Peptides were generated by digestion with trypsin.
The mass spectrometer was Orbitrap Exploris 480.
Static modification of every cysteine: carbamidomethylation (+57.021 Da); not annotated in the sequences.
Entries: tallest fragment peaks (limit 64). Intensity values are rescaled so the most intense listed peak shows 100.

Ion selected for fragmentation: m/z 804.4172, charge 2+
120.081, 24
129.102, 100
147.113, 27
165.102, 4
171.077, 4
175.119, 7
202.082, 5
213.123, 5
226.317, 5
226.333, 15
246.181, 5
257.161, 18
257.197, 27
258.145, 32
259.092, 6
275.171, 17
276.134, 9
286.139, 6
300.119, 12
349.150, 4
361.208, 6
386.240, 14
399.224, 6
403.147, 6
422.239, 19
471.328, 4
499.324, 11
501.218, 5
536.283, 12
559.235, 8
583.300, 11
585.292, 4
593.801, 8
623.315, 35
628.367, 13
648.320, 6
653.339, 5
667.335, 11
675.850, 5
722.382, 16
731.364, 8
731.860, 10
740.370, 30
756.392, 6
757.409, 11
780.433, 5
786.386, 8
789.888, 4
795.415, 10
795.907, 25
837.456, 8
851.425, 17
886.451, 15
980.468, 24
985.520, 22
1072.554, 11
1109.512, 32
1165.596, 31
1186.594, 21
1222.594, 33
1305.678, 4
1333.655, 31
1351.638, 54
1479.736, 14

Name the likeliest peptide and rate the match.
KKELEEEVSNFQK
Certainty: 99%

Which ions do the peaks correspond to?
- y1, 147.113
- y2, 275.171
- y3, 422.239
- y4, 536.283
- y5, 623.315
- y6, 722.382
- y7, 851.425
- y8, 980.468
- y9, 1109.512
- y10, 1222.594
- y11, 1351.638
- y12, 1479.736
- y12++, 740.370
- b2, 257.197
- b3, 386.240
- b4, 499.324
- b5, 628.367
- b6, 757.409
- b7, 886.451
- b8, 985.520
- b9, 1072.554
- b10, 1186.594
- b10++, 593.801
- b11, 1333.655
- b11++, 667.335
- b12++, 731.364
- y1-H2O, 129.102
- y2-H2O, 257.161
- y2-NH3, 258.145
- y12-NH3++, 731.860
- b10-NH3++, 585.292
- a4, 471.328
- prec-H2O++, 795.415
- prec-NH3++, 795.907
- int SN, 202.082
- int EE, 259.092
- int FQ, 276.134
- int SNF, 349.150
- int ELEE, 501.218
- immonium F, 120.081

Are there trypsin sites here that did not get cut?
The missed-cleavage count is 2, with no cut after K1 and K2.

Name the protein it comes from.
Septin-11 (Septin11, B3GNI6), residues 385 to 397.

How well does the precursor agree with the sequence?
Calculation gives m/z 804.4174, hence an error of -0.3 ppm.